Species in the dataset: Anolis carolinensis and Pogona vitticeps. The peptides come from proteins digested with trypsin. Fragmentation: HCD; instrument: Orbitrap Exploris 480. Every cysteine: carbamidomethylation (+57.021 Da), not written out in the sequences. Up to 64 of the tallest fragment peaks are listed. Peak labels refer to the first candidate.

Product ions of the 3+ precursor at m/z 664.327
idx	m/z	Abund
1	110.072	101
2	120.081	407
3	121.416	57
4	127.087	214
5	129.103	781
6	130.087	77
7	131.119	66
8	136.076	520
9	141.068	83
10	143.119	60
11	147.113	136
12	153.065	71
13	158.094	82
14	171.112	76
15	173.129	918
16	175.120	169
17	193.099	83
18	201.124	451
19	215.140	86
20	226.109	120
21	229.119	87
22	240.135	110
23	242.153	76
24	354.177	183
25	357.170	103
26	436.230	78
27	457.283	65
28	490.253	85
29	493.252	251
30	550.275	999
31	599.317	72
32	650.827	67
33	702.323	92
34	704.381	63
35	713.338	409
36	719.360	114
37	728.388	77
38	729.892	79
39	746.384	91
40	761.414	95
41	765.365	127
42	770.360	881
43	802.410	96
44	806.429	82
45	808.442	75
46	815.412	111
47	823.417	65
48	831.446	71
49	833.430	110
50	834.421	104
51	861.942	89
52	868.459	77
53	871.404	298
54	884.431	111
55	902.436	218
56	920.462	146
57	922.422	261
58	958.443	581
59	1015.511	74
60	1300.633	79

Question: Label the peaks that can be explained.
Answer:
175.120	y1 +R
436.230	y4 +FGG
493.252	y5 +G
550.275	y6 +G
713.338	y7 +Y
357.170	y7++
770.360	y8 +G
871.404	y9 +T
958.443	y10 +S
201.124	b2 +SL
599.317	b8
746.384	b9 +F
158.094	y1-NH3
240.135	b3-H2O
354.177	b5-H2O
815.412	b10-H2O
902.436	b11-H2O
1015.511	b12-H2O
173.129	a2
143.119	int(LG-CO)
171.112	int(LG)
120.081	imm(F)
136.076	imm(Y)

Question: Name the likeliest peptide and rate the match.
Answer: SLGGGLGGFSSLSTGYGGFGGR (prob. 99%)

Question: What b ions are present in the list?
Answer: b2, b8 and b9.